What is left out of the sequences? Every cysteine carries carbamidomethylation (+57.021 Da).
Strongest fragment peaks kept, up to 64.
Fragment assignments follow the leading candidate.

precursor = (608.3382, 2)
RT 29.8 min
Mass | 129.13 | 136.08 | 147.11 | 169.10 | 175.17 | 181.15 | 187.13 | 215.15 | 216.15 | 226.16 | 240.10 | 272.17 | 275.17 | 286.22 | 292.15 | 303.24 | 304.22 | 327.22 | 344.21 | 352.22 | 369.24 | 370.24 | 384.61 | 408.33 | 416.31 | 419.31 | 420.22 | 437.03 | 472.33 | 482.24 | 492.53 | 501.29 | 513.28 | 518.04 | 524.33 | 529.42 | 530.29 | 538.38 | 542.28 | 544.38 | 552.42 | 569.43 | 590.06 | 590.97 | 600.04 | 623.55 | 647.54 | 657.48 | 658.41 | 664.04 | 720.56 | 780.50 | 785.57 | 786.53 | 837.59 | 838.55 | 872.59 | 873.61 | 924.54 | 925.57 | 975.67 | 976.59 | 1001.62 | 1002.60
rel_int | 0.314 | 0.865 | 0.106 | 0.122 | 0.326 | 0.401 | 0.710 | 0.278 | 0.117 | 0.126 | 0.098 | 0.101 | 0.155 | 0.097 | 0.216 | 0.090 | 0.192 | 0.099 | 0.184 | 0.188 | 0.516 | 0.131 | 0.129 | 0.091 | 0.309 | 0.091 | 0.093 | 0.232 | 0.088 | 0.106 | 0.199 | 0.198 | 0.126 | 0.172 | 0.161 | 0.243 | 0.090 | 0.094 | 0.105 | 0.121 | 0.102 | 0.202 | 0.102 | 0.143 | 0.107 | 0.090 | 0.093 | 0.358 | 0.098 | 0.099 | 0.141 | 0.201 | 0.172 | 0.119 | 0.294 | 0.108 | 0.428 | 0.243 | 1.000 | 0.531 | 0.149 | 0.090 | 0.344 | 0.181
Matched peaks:
ion	m/z
y1 +R	175.17
y2 +Q	303.24
y3 +L	416.31
y4 +I	529.42
y5 +K	657.48
y6 +Q	785.57
y7 +S	872.59
y7^2	437.03
y8 +E	1001.62
y8^2	501.29
b2 +DV	215.15
b3 +E	344.21
y2-NH3	286.22
b5-NH3	542.28
a2	187.13
y4 M+1	530.29
y5 M+1	658.41
y7 M+1	873.61
y8 M+1	1002.60
Best match: DVESQKILQR (prob. 99%)
Mods: none | Chemical formula: C51H90N16O18 | Theoretical neutral mass: 1214.6619 Da | Mass error: -0.0 ppm | Share of listed intensity explained: 35% | Bonds covered: 8 of 9 | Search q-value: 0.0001 | From protein: Protein LSM12 (Lsm12, Q9D0R8) | Protein positions: 172-181 | Observed mass: 1214.662 Da

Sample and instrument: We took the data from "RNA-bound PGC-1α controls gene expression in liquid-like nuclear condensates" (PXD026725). The sample was obtained from Mus musculus. The protease used was trypsin. Fragment m/z values are accurate only to about 0.5.